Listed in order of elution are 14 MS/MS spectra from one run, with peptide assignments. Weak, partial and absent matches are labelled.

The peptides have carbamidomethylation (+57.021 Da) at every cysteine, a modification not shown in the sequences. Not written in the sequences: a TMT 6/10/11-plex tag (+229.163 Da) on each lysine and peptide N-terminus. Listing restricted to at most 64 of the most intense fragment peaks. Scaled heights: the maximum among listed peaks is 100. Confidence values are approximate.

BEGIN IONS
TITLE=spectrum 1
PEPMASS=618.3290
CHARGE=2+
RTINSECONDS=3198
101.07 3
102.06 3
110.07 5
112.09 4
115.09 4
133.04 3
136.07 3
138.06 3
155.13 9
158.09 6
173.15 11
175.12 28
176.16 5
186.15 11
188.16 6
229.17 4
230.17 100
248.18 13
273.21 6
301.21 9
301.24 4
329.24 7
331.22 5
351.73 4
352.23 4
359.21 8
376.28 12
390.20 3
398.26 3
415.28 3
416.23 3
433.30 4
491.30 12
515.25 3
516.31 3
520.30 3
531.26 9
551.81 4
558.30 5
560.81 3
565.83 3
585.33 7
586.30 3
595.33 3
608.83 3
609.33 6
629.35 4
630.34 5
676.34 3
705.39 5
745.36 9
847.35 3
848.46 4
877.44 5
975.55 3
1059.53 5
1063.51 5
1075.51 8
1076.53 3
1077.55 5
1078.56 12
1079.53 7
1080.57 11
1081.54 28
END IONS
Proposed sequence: EGDVDKD [80%]; alternatively none of these [20%]
Neutral mass: 1234.643 Da
Peak annotations: 102.06: E immonium; 230.17: cleaved tag; 331.22: a(1); 359.21: b(1); 416.23: b(2); 491.30: y(2); 531.26: b(3); 551.81: b(6)++; 609.33: p-H2O++; 745.36: b(5); 877.44: y(6)

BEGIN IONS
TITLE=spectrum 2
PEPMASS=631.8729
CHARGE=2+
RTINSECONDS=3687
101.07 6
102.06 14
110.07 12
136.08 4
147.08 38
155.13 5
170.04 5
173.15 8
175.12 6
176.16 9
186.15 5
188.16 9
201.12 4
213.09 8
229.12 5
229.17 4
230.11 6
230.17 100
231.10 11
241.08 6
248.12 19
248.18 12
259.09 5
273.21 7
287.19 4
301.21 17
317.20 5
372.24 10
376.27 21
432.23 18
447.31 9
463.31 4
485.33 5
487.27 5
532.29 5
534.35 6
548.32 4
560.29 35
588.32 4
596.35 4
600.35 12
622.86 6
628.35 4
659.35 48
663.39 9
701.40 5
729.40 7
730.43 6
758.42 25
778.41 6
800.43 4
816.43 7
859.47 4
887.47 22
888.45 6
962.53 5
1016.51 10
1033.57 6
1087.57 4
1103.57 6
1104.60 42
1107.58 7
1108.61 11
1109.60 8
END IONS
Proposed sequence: AAIDEASK [99%]
Modifications: only the fixed ones | Calculated mass: 1261.7284 Da | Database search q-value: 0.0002 | Neutral mass: 1261.731 Da
Peak annotations: 102.06: E immonium; 230.17: cleaved tag; 273.21: a(1); 301.21: b(1); 372.24: b(2); 376.27: y(1); 463.31: y(2); 485.33: b(3); 534.35: y(3); 600.35: b(4); 622.86: p-H2O++; 663.39: y(4); 701.40: a(5); 729.40: b(5); 778.41: y(5); 800.43: b(6); 859.47: a(7); 887.47: b(7); 962.53: y(7)

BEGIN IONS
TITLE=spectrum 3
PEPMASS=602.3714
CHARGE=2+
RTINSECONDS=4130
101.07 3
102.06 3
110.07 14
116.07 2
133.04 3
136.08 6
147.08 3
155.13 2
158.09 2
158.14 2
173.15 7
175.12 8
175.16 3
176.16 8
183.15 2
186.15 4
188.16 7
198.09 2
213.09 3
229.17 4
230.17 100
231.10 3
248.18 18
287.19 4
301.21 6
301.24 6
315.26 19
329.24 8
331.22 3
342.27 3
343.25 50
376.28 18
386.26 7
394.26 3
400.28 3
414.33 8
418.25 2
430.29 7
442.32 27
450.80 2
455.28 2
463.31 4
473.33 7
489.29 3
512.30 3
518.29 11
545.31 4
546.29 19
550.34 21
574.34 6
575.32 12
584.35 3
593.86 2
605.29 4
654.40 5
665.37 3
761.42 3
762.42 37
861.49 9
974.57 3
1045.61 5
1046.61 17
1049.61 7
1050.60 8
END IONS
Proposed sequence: LVPDSSK [99%]
Modifications: only the fixed ones | Calculated mass: 1202.7276 Da | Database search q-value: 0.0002 | Neutral mass: 1202.728 Da
Peak annotations: 230.17: cleaved tag; 315.26: a(1); 343.25: b(1); 376.28: y(1); 414.33: a(2); 442.32: b(2); 463.31: y(2); 550.34: y(3); 593.86: p-NH3++; 654.40: b(4); 665.37: y(4); 762.42: y(5); 861.49: y(6)

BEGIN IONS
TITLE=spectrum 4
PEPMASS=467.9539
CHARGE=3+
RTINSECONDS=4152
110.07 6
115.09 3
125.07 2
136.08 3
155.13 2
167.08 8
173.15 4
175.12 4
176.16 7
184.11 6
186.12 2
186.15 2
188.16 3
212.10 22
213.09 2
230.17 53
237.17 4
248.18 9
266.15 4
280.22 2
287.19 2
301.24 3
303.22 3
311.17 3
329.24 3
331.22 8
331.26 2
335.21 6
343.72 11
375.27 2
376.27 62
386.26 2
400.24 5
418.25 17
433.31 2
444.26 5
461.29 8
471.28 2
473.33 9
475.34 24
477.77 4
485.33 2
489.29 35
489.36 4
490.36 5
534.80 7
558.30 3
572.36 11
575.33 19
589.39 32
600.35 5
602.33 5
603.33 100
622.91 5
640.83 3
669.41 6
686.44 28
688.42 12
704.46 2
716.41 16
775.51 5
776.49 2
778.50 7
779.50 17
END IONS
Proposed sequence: TSANLPNVK [99%]
Modifications: only the fixed ones | Calculated mass: 1400.8393 Da | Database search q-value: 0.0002 | Neutral mass: 1400.840 Da
Peak annotations: 184.11: internal-PN-CO; 212.10: internal-PN; 230.17: cleaved tag; 303.22: a(1); 311.17: internal-PNV; 331.22: b(1); 335.21: y(4)-NH3++; 343.72: y(4)++; 376.27: y(1); 400.24: b(2)-H2O; 418.25: b(2); 461.29: a(3); 471.28: b(3)-H2O; 475.34: y(2); 489.29: b(3); 572.36: y(3)-NH3; 575.33: a(4); 589.39: y(3); 603.33: b(4); 669.41: y(4)-NH3; 686.44: y(4); 688.42: a(5); 716.41: b(5)

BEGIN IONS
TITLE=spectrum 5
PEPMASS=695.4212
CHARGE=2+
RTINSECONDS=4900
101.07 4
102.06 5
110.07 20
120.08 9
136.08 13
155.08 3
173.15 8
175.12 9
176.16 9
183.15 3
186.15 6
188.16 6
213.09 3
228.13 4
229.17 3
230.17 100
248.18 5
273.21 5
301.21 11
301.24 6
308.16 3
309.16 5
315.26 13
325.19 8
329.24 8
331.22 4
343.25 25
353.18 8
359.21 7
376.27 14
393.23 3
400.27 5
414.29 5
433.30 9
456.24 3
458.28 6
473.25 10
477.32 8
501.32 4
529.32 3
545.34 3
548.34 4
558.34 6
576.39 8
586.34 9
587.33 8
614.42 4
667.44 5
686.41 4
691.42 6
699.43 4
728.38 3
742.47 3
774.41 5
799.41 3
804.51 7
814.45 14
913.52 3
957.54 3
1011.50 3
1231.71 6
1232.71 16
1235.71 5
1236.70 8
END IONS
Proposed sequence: ENIIDVTK [99%]
Modifications: only the fixed ones | Calculated mass: 1388.8281 Da | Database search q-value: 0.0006 | Neutral mass: 1388.828 Da
Peak annotations: 102.06: E immonium; 230.17: cleaved tag; 331.22: a(1); 359.21: b(1); 376.27: y(1); 473.25: b(2); 477.32: y(2); 558.34: a(3); 576.39: y(3); 586.34: b(3); 691.42: y(4); 804.51: y(5); 814.45: b(5); 913.52: b(6)

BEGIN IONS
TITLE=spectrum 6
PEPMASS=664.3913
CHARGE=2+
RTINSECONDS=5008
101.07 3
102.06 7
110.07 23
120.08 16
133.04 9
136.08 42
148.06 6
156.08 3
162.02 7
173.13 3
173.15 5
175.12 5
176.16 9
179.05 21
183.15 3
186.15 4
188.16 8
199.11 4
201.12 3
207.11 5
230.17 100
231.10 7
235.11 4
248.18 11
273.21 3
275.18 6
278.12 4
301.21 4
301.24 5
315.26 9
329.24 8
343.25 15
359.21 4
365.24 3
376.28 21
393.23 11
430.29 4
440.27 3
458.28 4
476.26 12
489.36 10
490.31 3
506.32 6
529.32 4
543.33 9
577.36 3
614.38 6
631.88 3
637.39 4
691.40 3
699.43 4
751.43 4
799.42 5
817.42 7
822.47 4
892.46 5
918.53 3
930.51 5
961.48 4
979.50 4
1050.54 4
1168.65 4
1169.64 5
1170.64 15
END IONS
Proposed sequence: YLANFNK [85%]; alternatively none of these [15%]
Modifications: only the fixed ones | Calculated mass: 1326.7702 Da | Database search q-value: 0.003 | Neutral mass: 1326.768 Da
Peak annotations: 120.08: F immonium; 136.08: Y immonium; 230.17: cleaved tag; 365.24: a(1); 376.28: y(1); 393.23: b(1); 490.31: y(2); 506.32: b(2); 577.36: b(3); 637.39: y(3); 691.40: b(4); 751.43: y(4); 822.47: y(5); 918.53: y(6)-NH3

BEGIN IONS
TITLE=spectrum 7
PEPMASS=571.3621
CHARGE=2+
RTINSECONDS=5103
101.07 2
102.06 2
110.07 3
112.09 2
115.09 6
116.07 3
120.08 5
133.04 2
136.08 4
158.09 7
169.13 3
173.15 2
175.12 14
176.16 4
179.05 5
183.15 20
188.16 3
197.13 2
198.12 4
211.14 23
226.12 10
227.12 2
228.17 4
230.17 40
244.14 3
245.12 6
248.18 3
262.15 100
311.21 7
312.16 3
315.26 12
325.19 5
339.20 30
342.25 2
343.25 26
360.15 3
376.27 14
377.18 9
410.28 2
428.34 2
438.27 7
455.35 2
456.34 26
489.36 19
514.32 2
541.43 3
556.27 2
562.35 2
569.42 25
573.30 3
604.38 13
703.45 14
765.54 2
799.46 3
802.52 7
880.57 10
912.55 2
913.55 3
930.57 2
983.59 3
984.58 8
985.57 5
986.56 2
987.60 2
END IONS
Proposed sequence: IIIPVN(deam)SR [99%]
Modifications: deamidation on N6 | Calculated mass: 1140.7069 Da | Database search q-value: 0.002 | Neutral mass: 1140.710 Da
Peak annotations: 112.09: R-NH3 immonium; 158.09: y(1)-NH3; 169.13: internal-PV-CO; 175.12: y(1); 183.15: internal-IP-CO; 197.13: internal-PV; 211.14: internal-IP; 230.17: cleaved tag; 244.14: y(2)-H2O; 245.12: y(2)-NH3; 262.15: y(2); 312.16: internal-PVN(deam); 315.26: a(1); 343.25: b(1); 360.15: y(3)-NH3; 377.18: y(3); 428.34: a(2); 456.34: b(2); 541.43: a(3); 556.27: y(5)-NH3; 562.35: p-H2O++; 569.42: b(3); 573.30: y(5); 765.54: b(5); 799.46: y(7); 880.57: b(6)

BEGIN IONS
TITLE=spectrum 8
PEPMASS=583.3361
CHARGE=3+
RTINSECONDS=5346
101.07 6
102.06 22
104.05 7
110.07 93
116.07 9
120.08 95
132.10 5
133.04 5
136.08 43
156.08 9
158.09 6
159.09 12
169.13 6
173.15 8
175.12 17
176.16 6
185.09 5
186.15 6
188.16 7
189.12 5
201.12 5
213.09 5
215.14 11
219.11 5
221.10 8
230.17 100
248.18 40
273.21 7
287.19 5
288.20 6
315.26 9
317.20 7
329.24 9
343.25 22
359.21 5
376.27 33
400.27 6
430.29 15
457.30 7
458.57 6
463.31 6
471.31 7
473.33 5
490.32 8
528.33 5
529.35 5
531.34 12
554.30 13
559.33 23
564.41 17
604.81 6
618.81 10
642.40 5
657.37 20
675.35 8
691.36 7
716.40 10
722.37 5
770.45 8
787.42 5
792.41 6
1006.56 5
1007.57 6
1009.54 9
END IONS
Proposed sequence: QVAELFNPENK isolated at M+1 [50%]; alternatively none of these [50%]
Neutral mass: 1746.986 Da (M+1 peak)
Peak annotations: 101.07: Q immonium; 102.06: E immonium; 120.08: F immonium; 230.17: cleaved tag; 376.27: y(1); 457.30: b(2); 490.32: y(2); 528.33: b(3); 657.37: b(4); 716.40: y(4); 770.45: b(5)

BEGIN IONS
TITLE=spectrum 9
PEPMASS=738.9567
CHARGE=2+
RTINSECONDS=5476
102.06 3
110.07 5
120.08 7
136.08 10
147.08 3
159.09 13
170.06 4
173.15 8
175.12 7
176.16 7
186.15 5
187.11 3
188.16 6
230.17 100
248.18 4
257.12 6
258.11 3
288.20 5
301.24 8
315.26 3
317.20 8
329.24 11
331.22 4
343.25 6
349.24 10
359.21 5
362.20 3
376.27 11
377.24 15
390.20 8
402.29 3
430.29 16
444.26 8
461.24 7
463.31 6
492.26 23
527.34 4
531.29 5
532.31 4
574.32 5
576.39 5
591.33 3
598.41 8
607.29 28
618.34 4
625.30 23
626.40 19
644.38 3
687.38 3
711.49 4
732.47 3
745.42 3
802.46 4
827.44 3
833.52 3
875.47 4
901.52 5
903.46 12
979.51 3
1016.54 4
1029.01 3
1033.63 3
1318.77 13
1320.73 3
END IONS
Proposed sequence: VDSLTGVLSK [90%]
Modifications: only the fixed ones | Calculated mass: 1475.8965 Da | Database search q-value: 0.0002 | Neutral mass: 1475.899 Da
Peak annotations: 230.17: cleaved tag; 301.24: a(1); 329.24: b(1); 376.27: y(1); 444.26: b(2); 463.31: y(2); 531.29: b(3); 576.39: y(3); 644.38: b(4); 732.47: y(5); 745.42: b(5); 802.46: b(6); 833.52: y(6); 901.52: b(7); 1033.63: y(8)

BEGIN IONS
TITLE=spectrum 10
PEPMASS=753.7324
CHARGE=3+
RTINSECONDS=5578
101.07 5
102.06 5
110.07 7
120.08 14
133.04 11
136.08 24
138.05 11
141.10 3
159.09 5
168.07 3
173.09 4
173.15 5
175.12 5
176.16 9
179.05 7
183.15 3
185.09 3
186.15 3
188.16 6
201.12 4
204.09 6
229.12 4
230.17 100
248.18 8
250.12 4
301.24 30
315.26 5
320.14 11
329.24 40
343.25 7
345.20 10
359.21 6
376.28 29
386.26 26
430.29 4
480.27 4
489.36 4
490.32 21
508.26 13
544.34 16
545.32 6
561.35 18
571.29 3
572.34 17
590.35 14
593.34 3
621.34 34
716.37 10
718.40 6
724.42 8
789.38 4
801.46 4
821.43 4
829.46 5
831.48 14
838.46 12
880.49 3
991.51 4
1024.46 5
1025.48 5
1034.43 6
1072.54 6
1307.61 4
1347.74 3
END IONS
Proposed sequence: DYLPLCGSDGINYANK isolated at M+1 [90%]
Modifications: only the fixed ones | Calculated mass: 2257.1455 Da | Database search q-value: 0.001 | Neutral mass: 2258.175 Da (M+1 peak)
Peak annotations: 133.04: C(cam) immonium; 136.08: Y immonium; 230.17: cleaved tag; 345.20: b(1); 376.28: y(1); 480.27: a(2); 490.32: y(2); 508.26: b(2); 561.35: y(3); 621.34: b(3); 718.40: b(4); 724.42: y(4); 821.43: y(5)-NH3; 831.48: b(5); 838.46: y(5); 991.51: b(6); 1307.61: b(10)

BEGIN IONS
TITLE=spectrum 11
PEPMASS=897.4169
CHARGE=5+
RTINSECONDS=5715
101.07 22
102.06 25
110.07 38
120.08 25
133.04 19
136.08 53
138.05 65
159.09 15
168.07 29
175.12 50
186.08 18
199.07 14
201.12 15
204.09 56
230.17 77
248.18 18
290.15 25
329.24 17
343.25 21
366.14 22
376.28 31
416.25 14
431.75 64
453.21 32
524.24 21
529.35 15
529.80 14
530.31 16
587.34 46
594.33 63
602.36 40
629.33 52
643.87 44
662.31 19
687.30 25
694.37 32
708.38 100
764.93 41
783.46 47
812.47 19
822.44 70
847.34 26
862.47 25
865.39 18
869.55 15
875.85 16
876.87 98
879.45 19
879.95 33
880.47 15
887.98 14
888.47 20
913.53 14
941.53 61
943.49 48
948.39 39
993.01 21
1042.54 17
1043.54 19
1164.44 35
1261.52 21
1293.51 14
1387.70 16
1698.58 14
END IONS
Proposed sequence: KCDPVEVELDNQVVTASQSNICDEESETCYAYDR isolated at M+1 [95%]
Modifications: only the fixed ones | Calculated mass: 4481.0351 Da | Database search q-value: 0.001 | Neutral mass: 4482.048 Da (M+1 peak)
Peak annotations: 101.07: Q immonium; 102.06: E immonium; 133.04: C(cam) immonium; 136.08: Y immonium; 175.12: y(1); 201.12: internal-VT; 230.17: cleaved tag; 290.15: y(2); 431.75: b(3)++; 453.21: y(3); 524.24: y(4); 529.80: b(5)++; 530.31: b(5)++ isotope; 594.33: b(6)++; 643.87: b(7)++; 687.30: y(5); 708.38: b(8)++; 764.93: b(9)++; 822.44: b(10)++; 847.34: y(6); 879.45: b(11)++; 879.95: b(11)++ isotope; 941.53: b(4)-H2O; 943.49: b(12)++; 948.39: y(7); 993.01: b(13)++; 1042.54: b(14)++; 1164.44: y(9); 1293.51: y(10)

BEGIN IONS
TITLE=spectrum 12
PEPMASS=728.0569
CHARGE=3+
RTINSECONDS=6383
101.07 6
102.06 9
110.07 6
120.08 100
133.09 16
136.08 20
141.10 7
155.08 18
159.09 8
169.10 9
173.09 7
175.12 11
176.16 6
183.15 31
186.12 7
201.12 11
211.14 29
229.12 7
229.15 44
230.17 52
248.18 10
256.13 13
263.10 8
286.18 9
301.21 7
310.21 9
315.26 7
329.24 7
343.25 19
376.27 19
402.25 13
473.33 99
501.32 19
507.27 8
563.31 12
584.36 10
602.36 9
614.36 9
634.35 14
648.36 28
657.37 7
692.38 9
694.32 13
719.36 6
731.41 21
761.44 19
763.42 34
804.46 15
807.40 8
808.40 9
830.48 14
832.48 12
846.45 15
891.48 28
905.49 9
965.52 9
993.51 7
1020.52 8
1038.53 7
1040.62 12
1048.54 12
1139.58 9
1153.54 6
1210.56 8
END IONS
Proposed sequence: VGDFIATDLDTGLASTTVR isolated at M+1 [99%]
Modifications: only the fixed ones | Calculated mass: 2180.1528 Da | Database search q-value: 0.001 | Neutral mass: 2181.149 Da (M+1 peak)
Peak annotations: 120.08: F immonium; 175.12: y(1); 230.17: cleaved tag; 286.18: internal-IAT; 329.24: b(1); 563.31: y(5); 634.35: y(6); 648.36: b(4); 761.44: b(5); 804.46: y(8); 832.48: b(6); 905.49: y(9); 1020.52: y(10); 1048.54: b(8)

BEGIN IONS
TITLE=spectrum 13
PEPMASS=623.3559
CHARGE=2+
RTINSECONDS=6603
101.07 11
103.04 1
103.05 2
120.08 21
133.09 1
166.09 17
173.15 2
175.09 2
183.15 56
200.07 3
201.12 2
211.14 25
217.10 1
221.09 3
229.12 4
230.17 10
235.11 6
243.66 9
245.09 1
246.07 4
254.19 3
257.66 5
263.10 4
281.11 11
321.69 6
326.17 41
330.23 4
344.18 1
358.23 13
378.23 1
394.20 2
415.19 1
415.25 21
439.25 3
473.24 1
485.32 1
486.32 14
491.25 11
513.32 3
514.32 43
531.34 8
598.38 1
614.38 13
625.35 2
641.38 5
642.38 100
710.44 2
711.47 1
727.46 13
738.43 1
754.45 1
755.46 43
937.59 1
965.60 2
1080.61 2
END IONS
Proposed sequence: QGVQLPLDF [99%]
Modifications: only the fixed ones | Calculated mass: 1244.6968 Da | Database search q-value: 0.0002 | Neutral mass: 1244.697 Da
Peak annotations: 101.07: Q immonium; 120.08: F immonium; 166.09: y(1); 183.15: internal-LP-CO; 201.12: internal-LD-CO; 211.14: internal-LP; 229.12: internal-LD; 230.17: cleaved tag; 263.10: y(2)-H2O; 281.11: y(2); 326.17: internal-PLD; 330.23: a(1); 358.23: b(1); 394.20: y(3); 415.25: b(2); 439.25: internal-LPLD; 473.24: y(4)-H2O; 486.32: a(3); 491.25: y(4); 514.32: b(3); 614.38: a(4); 625.35: b(4)-NH3; 642.38: b(4); 727.46: a(5); 738.43: b(5)-NH3; 755.46: b(5); 937.59: a(7); 965.60: b(7); 1080.61: b(8)

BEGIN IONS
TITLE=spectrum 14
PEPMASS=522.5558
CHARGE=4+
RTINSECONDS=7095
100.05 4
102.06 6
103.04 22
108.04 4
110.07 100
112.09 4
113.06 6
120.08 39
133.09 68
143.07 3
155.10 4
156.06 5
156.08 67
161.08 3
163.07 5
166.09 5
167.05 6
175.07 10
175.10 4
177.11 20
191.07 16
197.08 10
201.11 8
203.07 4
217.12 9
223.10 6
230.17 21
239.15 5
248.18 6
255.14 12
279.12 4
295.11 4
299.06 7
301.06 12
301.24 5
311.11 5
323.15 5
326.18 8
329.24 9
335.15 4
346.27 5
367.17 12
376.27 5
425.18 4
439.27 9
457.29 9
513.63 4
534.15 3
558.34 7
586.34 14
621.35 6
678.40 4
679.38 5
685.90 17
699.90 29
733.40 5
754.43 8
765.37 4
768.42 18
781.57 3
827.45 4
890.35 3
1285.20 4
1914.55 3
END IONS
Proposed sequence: VQEFLLRPGEHIIAVH [99%]
Modifications: only the fixed ones | Calculated mass: 2086.1890 Da | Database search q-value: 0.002 | Neutral mass: 2086.194 Da
Peak annotations: 102.06: E immonium; 110.07: H immonium; 112.09: R-NH3 immonium; 120.08: F immonium; 156.08: y(1); 230.17: cleaved tag; 255.14: y(2); 301.24: a(1); 326.18: y(3); 329.24: b(1); 439.27: y(4); 457.29: b(2); 558.34: b(7)++; 586.34: b(3); 621.35: y(11)++; 699.90: b(10)++; 733.40: b(4); 768.42: b(11)++

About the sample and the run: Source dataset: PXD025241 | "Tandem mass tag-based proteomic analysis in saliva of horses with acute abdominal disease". The sample under study is from Equus caballus. The sample: material: saliva; mixed conditions: acute abdominal disease and healthy horses with pooled internal standard. Digested with trypsin. These spectra were measured on Q Exactive Plus.